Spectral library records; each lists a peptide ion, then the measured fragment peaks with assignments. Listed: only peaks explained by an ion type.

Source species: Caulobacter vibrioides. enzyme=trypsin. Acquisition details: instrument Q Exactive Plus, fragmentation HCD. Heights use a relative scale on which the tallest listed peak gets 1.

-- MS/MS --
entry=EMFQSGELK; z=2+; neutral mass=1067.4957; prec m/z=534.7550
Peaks
84.045 = 0.082 imm. E-H2O
84.081 = 0.067 imm. K-NH3
86.097 = 0.282 imm. L/I
101.072 = 0.149 imm. Q
102.055 = 0.101 a1
104.053 = 0.120 imm. M
120.081 = 1.000 imm. F
129.102 = 0.090 y1-H2O
130.086 = 0.055 y1-NH3
145.061 = 0.011 internal SG
147.113 = 0.161 y1
187.071 = 0.045 internal GE
233.095 = 0.275 a2
242.186 = 0.013 y2-H2O
243.080 = 0.063 b2-H2O
260.197 = 0.179 y2
261.090 = 0.101 b2
274.103 = 0.117 internal SGE
276.134 = 0.133 internal FQ
322.173 = 0.044 y6-H2O^2+
371.229 = 0.019 y3-H2O
387.188 = 0.021 internal SGEL
390.149 = 0.045 b3-H2O
396.199 = 0.019 y7-NH3^2+
402.162 = 0.017 internal QSGE
446.263 = 0.074 y4
643.339 = 0.047 y6-H2O
644.326 = 0.191 y6-NH3
661.349 = 0.114 y6
808.418 = 0.253 y7
Estimated probability: 0.99

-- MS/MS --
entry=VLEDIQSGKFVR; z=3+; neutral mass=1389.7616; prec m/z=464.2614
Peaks
101.071 = 0.132 imm. Q
102.055 = 0.050 imm. E
120.081 = 0.293 imm. F
158.093 = 0.032 y1-NH3
175.119 = 0.313 y1
185.165 = 1.000 a2
201.123 = 0.194 internal DI-CO
213.160 = 0.213 b2
215.139 = 0.165 internal LE-CO
216.097 = 0.027 internal QS
227.066 = 0.097 internal ED-H2O
229.118 = 0.034 internal DI
242.150 = 0.042 internal IQ
243.134 = 0.121 internal LE
245.076 = 0.323 internal ED
340.150 = 0.041 internal LED-H2O
357.175 = 0.090 internal DIQ
358.161 = 0.271 internal LED
402.231 = 0.083 y7-H2O^2+
402.724 = 0.196 y7-NH3^2+
411.233 = 0.127 y7^2+
421.256 = 0.154 y3
467.777 = 0.220 y8^2+
516.284 = 0.035 y9-H2O^2+
516.786 = 0.038 y9-H2O^2+ M+1
525.293 = 0.151 y9^2+
580.806 = 0.242 y10-H2O^2+
589.812 = 0.380 y10^2+
606.376 = 0.212 y5
646.354 = 0.200 y11^2+
693.403 = 0.728 y6
804.441 = 0.152 y7-NH3
821.465 = 0.475 y7
934.545 = 0.107 y8
1049.573 = 0.176 y9
Estimated probability: 0.99